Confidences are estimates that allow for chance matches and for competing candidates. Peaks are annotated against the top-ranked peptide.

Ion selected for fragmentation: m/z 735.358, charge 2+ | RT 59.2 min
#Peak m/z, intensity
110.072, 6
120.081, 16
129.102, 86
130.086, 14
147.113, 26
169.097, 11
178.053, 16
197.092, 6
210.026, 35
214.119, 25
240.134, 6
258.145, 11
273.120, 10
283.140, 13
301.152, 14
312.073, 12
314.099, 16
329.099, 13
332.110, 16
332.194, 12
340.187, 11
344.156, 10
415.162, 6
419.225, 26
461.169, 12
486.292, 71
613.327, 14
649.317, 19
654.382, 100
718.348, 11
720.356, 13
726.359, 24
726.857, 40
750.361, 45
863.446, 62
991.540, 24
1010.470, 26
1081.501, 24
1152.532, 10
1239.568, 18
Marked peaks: F immonium at 120.08, y1-H2O+ at 129.10, y1-NH3+ at 130.09, y1+ at 147.11, y2-NH3+ at 258.15, int(SGQ) at 273.12, b3-H2O+ at 314.10, b3+ at 332.11, y3+ at 332.19, y4+ at 419.23, b4-H2O+ at 461.17, y11++ at 613.33, y6+ at 649.32, b6+ at 720.36, prec-H2O++ at 726.36, prec-NH3++ at 726.86, y7+ at 750.36, y8+ at 863.45, y9+ at 991.54
Putative IDs:
- EDSFKLTTESGQK (confidence 99%)
Molecular formula: C62H100N16O25
Backbone bonds with an ion: 9 of 12
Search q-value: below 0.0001
Source protein: Spectrin alpha chain (alpha-Spec, P13395)
Organism: Drosophila melanogaster
Neutral mass: 1468.701 Da
Residues whose order the peaks leave open: E1-D2, T8-E9, G11-Q12

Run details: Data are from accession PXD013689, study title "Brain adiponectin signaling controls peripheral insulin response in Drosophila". The sample under study is from Drosophila melanogaster. The sample: material: whole larvae lysate; extract: anti-Myc immunoprecipitation. Digestion was done with trypsin. The mass spectrometer was Q Exactive.